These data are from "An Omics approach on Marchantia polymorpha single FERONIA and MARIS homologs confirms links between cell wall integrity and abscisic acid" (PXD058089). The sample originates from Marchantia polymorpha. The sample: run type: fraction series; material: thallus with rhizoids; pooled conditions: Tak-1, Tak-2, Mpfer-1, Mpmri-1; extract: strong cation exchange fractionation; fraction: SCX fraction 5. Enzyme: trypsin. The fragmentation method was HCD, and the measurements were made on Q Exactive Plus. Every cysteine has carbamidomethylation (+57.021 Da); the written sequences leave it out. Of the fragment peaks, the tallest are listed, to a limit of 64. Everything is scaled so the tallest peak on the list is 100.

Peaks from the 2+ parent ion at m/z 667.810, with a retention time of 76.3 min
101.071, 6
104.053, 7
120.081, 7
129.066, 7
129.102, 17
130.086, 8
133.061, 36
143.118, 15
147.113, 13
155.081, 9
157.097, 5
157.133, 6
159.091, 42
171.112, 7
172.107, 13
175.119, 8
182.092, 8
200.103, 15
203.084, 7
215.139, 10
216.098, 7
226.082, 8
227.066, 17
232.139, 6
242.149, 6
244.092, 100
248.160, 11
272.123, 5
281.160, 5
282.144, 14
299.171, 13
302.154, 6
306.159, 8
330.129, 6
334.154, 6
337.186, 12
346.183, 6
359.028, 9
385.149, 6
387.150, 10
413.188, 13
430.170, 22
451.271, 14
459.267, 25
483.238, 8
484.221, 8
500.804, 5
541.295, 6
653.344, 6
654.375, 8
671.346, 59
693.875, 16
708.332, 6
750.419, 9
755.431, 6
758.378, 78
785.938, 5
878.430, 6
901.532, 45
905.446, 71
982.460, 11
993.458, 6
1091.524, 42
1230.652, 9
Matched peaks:
101.071  imm(Q)
120.081  imm(F)
159.091  imm(W)
175.119  y1
216.098  a2
226.082  b2-H2O
227.066  b2-NH3
232.139  y2
244.092  b2
306.159  int WF-CO
334.154  int WF
346.183  y3
430.170  b3
459.267  y4
671.346  y6
758.378  y7
905.446  y8
1091.524  y9
Hits:
* DQWFSPDINGR - near certain
Share of listed intensity explained: 52%
Bond coverage: 8 of 10
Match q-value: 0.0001
Residues whose order the peaks leave open: D1-Q2, P6-D7